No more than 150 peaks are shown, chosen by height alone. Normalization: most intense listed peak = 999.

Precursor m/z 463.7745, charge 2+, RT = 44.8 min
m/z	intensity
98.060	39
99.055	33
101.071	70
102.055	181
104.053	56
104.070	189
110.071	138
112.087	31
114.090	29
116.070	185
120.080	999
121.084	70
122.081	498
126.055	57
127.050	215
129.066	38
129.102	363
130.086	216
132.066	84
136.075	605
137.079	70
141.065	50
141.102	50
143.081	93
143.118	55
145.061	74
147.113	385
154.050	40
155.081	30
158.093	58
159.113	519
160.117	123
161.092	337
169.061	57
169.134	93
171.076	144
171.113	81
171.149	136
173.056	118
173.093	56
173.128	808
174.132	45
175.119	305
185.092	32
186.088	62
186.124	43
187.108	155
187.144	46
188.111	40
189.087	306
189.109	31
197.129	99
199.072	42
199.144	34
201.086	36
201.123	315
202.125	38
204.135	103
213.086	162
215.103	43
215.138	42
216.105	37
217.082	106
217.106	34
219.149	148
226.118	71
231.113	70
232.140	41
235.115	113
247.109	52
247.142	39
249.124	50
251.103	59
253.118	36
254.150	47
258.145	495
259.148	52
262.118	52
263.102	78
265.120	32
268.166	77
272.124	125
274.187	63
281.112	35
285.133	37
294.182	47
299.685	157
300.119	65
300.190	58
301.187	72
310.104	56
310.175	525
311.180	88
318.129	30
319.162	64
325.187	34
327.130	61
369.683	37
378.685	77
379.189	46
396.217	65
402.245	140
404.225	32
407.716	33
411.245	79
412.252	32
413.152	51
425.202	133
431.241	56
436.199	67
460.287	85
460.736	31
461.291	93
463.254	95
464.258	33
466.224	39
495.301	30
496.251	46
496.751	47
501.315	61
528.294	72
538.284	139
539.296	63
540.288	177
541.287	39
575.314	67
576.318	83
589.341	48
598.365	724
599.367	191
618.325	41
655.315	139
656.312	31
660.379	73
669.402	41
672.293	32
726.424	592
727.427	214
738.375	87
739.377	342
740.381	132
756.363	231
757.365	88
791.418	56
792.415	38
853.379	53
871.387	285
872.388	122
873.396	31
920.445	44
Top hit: SLGAPVAVGR, almost certain
Precursor error: -0.1 ppm; From protein: Outer membrane protein assembly factor BamB (yfgL, Q1LLJ4); Protein positions: 316-325; Protein's organism: Cupriavidus metallidurans
Peak annotations: 112.09 Imm-R-NH3, 158.09 y(1)-NH3, 173.13 a(2), 174.13 a(2) isotope, 175.12 y(1), 201.12 b(2), 202.13 b(2) isotope, 226.12 int(GAP), 232.14 y(2), 258.15 b(3), 259.15 b(3) isotope, 268.17 int(APV), 299.69 y(6)(2+), 325.19 int(GAPV), 402.25 y(4), 501.32 y(5), 598.37 y(6), 599.37 y(6) isotope, 669.40 y(7), 726.42 y(8), 727.43 y(8) isotope
Likely also present: GDVVFDTDEHVR (3+), giving 173.06 b(2), 272.12 b(3), 274.19 y(2), 411.25 y(3), 540.29 y(4), 655.32 y(5), 756.36 y(6), 871.39 y(7)

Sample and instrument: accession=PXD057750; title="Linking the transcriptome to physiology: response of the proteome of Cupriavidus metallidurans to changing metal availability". The sample derives from Cupriavidus metallidurans CH34. Recorded for this sample: medium: Tris-buffered mineral salt medium with sodium gluconate. Enzyme: trypsin. Mass spectrometer Orbitrap Exploris 480, fragmentation HCD.